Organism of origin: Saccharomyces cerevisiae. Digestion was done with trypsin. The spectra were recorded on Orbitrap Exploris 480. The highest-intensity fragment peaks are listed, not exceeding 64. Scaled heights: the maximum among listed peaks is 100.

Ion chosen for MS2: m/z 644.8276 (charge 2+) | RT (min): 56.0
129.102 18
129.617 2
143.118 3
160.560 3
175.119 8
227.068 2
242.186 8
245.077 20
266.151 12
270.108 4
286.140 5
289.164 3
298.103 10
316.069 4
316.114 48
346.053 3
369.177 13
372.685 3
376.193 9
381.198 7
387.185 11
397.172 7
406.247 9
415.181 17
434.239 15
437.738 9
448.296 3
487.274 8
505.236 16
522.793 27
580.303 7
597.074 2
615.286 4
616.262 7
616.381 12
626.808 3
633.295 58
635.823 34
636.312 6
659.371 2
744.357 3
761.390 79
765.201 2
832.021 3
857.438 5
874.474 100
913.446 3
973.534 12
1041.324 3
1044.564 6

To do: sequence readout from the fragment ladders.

The precursor ion at m/z 644.8276 carries charge 2+, so its neutral mass is 1287.641 Da.

From a start of water plus a proton (19.018), the y ions read from the C-terminal end:
y1 175.119: +156.101 = R
y2 289.164: +114.045 = N
y3 376.193: +87.029 = S
y4 505.236: +129.043 = E
y5 633.295: +128.059 = Q
y6 761.390: +128.095 = K
y7 874.474: +113.084 = L/I
y8 973.534: +99.060 = V
The last y ion falls 315.11 short of MH+, which corresponds to perhaps E + W (order unknown)

b fragments, read from the N-terminus, starting with one proton (1.007):
b2 245.077: +244.070 = perhaps D + E, or M(+15.99) + P (order unknown)
b3 316.114: +71.037 = A
b4 415.181: +99.067 = V

So far the sequence reads <244.070>AVLKQESNR, with masses in place of the unread parts. L = Leu or Ile.

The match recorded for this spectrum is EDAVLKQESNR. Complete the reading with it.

ED accounts for the 244.070 gap (calc. 244.070).
Its calculated mass is 1287.642 Da, and the precursor gives 1287.641.

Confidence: very high
Fragment annotation:
874.47	y7
761.39	y6
633.30	y5
316.11	b3
635.82	parent-H2O²⁺
522.79	y9²⁺
245.08	b2
415.18	b4
505.24	y4
973.53	y8
387.19	a4
298.10	b3-H2O
376.19	y3
437.74	y7²⁺
487.27	y8²⁺
242.19	internal-LK
175.12	y1
397.17	b4-H2O
580.30	y10²⁺
616.26	y5-NH3
381.20	y6²⁺
636.31	parent-NH3²⁺
857.44	y7-NH3
286.14	internal-DAV
615.29	y5-H2O
744.36	y6-NH3
289.16	y2
372.69	y6-NH3²⁺
227.07	b2-H2O